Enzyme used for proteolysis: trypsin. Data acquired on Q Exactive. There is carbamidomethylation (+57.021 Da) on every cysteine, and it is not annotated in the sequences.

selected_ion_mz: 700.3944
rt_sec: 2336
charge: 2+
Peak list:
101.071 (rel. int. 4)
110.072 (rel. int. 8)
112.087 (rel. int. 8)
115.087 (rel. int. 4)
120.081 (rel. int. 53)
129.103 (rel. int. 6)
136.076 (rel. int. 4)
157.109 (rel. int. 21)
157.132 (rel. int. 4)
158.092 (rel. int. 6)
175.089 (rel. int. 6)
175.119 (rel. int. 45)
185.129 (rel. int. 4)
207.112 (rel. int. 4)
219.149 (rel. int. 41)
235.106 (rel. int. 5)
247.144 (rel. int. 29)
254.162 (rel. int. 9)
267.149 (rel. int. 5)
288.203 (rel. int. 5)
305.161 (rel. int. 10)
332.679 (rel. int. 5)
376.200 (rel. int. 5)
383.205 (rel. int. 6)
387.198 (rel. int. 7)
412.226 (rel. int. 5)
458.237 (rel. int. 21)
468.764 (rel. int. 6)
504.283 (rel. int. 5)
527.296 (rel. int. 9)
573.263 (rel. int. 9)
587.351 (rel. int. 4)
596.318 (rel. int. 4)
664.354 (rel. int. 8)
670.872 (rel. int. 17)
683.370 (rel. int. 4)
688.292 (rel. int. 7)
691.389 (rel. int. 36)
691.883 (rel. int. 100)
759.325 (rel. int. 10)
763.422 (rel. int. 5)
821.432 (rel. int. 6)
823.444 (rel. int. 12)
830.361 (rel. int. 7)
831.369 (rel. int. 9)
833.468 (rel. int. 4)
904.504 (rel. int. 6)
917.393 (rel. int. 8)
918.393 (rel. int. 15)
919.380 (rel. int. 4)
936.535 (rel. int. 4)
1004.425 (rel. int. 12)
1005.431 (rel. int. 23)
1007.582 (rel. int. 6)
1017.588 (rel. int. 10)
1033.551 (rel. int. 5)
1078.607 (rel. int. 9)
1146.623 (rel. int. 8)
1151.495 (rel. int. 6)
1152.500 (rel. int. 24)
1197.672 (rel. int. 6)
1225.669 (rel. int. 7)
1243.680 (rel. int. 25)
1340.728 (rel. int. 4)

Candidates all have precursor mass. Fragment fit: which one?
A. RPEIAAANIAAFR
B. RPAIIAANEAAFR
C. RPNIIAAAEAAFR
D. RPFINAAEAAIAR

A, that is, RPEIAAANIAAFR.

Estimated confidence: 99%
Assignments:
m/z 691.883: p-NH3²⁺
m/z 120.081: Imm-F
m/z 175.119: y1
m/z 691.389: y6
m/z 1243.680: y12
m/z 157.109: y1-H2O
m/z 823.444: b8
m/z 305.161: y2-NH3
m/z 1017.588: y10
m/z 1078.607: b11
m/z 254.162: b2
m/z 112.087: Imm-R-NH3
m/z 1146.623: y11
m/z 1225.669: b12
m/z 904.504: y9
m/z 158.092: y1-NH3
m/z 383.205: b3
m/z 468.764: b9²⁺
m/z 1197.672: a12
m/z 376.200: y3-NH3
m/z 504.283: b10²⁺
m/z 412.226: b8²⁺
m/z 936.535: b9
m/z 157.132: int(IA-CO)
m/z 833.468: y8
m/z 185.129: int(IA)
Likely co-fragmented peptide: VFFSSAADDAPDR [z=2] - b2 247.144, y3 387.198, y4 458.237, y5 573.263, y6 688.292, y7 759.325, y8 830.361, y9 917.393, y10 1004.425, y11 1151.495